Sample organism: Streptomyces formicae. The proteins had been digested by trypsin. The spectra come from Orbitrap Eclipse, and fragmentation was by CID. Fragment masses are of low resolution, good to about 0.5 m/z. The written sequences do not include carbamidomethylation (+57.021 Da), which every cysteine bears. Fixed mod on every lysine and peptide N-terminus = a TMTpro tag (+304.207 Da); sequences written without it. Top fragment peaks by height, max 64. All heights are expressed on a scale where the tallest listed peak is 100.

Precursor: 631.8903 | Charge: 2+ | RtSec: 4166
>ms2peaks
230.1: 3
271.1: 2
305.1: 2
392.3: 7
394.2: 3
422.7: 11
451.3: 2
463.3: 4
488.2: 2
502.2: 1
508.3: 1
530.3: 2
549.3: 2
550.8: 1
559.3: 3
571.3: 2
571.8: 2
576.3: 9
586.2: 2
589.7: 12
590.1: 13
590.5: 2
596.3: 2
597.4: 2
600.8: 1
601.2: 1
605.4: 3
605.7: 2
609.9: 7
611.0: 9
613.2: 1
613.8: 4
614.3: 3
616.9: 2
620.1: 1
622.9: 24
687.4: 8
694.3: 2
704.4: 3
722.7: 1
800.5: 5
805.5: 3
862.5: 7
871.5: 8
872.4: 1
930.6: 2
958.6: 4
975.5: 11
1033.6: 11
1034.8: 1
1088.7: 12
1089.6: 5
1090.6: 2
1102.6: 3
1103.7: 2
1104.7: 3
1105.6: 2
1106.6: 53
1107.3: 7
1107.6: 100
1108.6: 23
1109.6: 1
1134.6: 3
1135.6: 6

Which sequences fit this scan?
SALGATGLLR [99%]

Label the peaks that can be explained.
392.3 -> b1; 463.3 -> b2; 559.3 -> y5; 576.3 -> b3; 605.4 -> a4; 622.9 -> prec-H2O(2+); 687.4 -> y7; 704.4 -> b5; 800.5 -> y8; 805.5 -> b6; 862.5 -> b7; 871.5 -> y9; 872.4 -> y9 M+1; 958.6 -> b8-NH3; 975.5 -> b8; 1088.7 -> b9; 1089.6 -> b9 M+1

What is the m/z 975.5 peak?
m/z 975.5 corresponds to b8, i.e. the first 8 residues (SALGATGL), charge 1+.

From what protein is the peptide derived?
Methyltransferase (KY5_6657, A0A291QJQ8), residues 209 to 218.